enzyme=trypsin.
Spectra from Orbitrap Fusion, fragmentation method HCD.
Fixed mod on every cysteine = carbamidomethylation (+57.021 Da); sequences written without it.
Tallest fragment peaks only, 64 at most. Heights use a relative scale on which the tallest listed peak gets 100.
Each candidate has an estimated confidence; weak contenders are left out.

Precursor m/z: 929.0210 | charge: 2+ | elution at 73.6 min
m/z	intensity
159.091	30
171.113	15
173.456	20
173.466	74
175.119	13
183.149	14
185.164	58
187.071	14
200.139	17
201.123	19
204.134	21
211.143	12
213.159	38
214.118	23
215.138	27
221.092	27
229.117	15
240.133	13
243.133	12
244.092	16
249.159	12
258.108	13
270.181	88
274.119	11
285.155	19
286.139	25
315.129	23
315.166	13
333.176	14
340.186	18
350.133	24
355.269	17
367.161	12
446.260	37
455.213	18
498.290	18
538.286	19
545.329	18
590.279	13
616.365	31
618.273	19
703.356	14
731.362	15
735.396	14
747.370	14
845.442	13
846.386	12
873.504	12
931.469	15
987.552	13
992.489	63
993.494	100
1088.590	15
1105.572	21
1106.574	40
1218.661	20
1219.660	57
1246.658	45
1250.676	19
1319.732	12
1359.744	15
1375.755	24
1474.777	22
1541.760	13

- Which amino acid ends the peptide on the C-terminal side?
  Lysine, written K.

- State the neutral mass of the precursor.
  Take the m/z, subtract 1.00728, multiply what remains by 2, and you get 1856.027 Da.

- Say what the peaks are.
  * 204.13 = y2 +GK
* 333.18 = y3 +E
* 446.26 = y4 +L
* 545.33 = y5 +V
* 616.37 = y6 +A
* 873.50 = y9 +SAV
* 987.55 = y10 +N
* 1088.59 = y11 +T
* 1246.66 = y13 +GT
* 1359.74 = y14 +L
* 1474.78 = y15 +D
* 213.16 = b2 +VI
* 270.18 = b3 +G
* 498.29 = b5 +ID
* 315.17 = y3-H2O
* 185.16 = a2
* 286.14 = internal-GID

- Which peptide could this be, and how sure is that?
  VIGIDLGTTNSAVAVLEGK
Certainty: 99%

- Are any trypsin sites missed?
  None present.

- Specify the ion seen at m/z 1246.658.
  m/z 1246.658 = y13; the last 13 residues (GTTNSAVAVLEGK), charge 1+.

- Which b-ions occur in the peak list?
  b2, b3 and b5.